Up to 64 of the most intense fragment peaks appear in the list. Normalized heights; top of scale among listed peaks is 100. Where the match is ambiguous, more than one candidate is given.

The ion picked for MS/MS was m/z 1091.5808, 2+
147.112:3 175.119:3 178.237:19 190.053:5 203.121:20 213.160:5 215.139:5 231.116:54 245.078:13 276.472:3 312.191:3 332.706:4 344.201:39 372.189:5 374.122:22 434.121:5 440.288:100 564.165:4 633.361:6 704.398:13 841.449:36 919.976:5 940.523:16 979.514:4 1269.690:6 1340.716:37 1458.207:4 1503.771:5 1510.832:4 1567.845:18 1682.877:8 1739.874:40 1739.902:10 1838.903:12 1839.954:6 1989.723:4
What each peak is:
mz,ion
147.112,y1
633.361,y6
704.398,y7
841.449,y8
940.523,y9
1269.690,y12
1340.716,y13
1510.832,y15
1567.845,y16
1682.877,y17
1739.902,y18
919.976,y19²⁺
231.116,b2
344.201,b3
203.121,a2
213.160,internal VI
Match: MVIVGN(deam)GGIASEIVHATSGIQK (99%)
Modified residues: deamidation on N6
Molecular formula: C94H160N26O31S
Matched intensity: 51%
Backbone bonds with an ion: 13 of 21
Source protein: Pyridine nucleotide-disulfide oxidoreductase domain-containing protein 1 (LOC113507912, A0A7E5X2Q4)
Position in protein: 147-168
Species: Trichoplusia ni
Residues the ladder does not order: M1-V2, G8-I9, S11-I13, T17-Q21

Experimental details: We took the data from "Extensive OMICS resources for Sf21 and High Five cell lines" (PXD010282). The study's record names Spodoptera frugiperda and Trichoplusia ni. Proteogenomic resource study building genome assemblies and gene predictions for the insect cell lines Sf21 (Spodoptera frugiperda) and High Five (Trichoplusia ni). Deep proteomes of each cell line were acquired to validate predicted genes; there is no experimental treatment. Sample conditions: strain: High Five; material: cells; extract: tryptic peptides, high pH reversed-phase prefractionated; method: MaxQuant Andromeda peak list, HCD FTMS. The protein sample was treated with trypsin for digestion. Fragment peaks have been charge-reduced to 1+ wherever their charge could be determined.